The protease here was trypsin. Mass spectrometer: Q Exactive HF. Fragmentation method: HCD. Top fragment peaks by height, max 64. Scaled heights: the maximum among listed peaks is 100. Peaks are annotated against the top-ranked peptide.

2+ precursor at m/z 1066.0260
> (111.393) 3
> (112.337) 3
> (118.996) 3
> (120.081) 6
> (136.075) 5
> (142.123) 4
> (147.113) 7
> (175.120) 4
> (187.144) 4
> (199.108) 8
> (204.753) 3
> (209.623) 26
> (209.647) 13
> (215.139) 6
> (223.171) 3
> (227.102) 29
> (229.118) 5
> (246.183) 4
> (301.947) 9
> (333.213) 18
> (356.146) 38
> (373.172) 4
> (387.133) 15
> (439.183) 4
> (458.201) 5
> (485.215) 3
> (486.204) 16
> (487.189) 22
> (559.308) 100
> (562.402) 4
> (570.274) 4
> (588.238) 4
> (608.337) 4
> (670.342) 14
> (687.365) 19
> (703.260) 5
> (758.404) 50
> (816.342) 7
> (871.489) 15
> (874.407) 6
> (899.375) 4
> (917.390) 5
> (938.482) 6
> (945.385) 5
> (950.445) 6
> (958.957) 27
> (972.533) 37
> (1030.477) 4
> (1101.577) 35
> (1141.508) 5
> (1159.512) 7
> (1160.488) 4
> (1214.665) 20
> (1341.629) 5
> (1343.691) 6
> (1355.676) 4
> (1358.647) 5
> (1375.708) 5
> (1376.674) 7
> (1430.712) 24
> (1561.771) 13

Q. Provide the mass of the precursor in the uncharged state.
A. A neutral mass of 2130.037 Da follows from (m/z − 1.00728) × 2.

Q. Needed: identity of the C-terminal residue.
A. K (lysine).

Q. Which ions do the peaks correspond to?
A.
147.113: y_1 +K
246.183: y_2 +V
333.213: y_3 +S
559.308: y_5 +PE
687.365: y_6 +Q
758.404: y_7 +A
871.489: y_8 +I
972.533: y_9 +T
1101.577: y_10 +E
1214.665: y_11 +L
1343.691: y_12 +E
1561.771: y_14 +MS
958.957: y_17 2+ +PEE
215.139: b_2 +LT
570.274: b_5 +PEE
917.390: b_8 +MSE
1030.477: b_9 +L
1159.512: b_10 +E
670.342: y_6-NH3
950.445: y_17-NH3 2+
899.375: b_8-H2O
1141.508: b_10-H2O
187.144: a_2
199.108: int TP
227.102: int PE
356.146: int PEE
487.189: int PEEM
703.260: int PEEMSE

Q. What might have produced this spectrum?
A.
1) LTPEEMSELETIAQPESVK (0.99)

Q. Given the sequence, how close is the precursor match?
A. The calculated m/z equals 1066.0274; accordingly, the error equals -1.3 ppm.